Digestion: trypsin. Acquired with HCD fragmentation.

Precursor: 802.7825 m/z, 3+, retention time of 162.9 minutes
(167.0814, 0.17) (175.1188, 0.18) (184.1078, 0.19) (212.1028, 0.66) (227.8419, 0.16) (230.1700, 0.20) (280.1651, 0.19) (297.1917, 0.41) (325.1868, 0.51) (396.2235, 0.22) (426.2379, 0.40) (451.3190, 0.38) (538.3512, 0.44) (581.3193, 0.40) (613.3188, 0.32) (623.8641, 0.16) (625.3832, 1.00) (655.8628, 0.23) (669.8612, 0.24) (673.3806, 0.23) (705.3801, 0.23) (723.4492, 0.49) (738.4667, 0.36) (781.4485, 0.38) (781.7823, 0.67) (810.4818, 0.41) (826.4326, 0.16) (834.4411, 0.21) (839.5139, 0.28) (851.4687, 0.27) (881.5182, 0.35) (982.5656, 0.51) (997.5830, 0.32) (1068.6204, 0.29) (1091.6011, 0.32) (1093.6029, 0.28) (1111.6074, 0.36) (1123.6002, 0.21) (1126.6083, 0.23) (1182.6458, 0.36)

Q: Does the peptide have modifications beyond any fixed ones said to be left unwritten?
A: Yes, list a TMTpro tag on the N-terminus, oxidation on M6 and a TMTpro tag on K16.

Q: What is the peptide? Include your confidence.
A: [TMTpro]-FRQDLM[Oxidation]NIAGTTLSSK[TMTpro]
Confidence: 99%

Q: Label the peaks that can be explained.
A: 426.2379 b4 2+, 451.3190 y1, 538.3512 y2, 613.3188 b7 2+, 625.3832 y3, 669.8612 b8 2+, 705.3801 b9 2+, 738.4667 y4, 781.4485 precursor-CH4SO 3+, 781.7823 precursor-CH4SO 3+ M+1, 834.4411 b4-NH3, 839.5139 y5, 851.4687 b4, 997.5830 y7, 1068.6204 y8

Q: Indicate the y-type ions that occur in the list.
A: y1, y2, y3, y4, y5, y7 and y8.

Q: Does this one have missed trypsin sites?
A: Number missed: 1, directly after R2.

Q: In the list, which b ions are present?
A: b4, b7, b8 and b9.

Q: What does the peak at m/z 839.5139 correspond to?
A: It is y5 at m/z 839.5139: the last 5 residues (TLSSK), charge 1+.